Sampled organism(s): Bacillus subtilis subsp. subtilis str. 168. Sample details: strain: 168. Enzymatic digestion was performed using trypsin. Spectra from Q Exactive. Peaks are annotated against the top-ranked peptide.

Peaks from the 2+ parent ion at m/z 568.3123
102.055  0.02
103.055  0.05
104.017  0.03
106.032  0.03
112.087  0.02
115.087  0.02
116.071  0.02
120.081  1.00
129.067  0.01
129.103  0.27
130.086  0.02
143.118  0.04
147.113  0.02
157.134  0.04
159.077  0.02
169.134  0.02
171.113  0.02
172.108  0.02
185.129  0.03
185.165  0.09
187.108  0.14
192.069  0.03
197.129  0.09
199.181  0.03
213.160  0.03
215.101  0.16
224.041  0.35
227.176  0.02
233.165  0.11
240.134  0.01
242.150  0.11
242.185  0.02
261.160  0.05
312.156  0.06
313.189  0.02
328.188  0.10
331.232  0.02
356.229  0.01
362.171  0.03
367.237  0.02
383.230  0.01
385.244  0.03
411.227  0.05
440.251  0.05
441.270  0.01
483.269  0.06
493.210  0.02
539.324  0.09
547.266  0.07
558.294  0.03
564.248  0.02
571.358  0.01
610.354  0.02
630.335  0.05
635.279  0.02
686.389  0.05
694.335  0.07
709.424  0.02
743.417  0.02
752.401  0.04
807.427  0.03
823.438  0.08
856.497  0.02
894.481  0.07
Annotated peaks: y1 (147.113) | y3 (331.232) | y6 (752.401) | y7 (823.438) | y8 (894.481) | b2 (129.067) | b3 (242.150) | b4 (313.189) | y1-H2O (129.103) | y1-NH3 (130.086) | y2-H2O (242.185) | internal E[Methyl]AI (328.188) | internal FE[Methyl]A (362.171) | internal AMFE[Methyl] (493.210) | imm F (120.081)
Best candidate: AGLAAMFE[Methyl]AIK
Chance of being right: 70%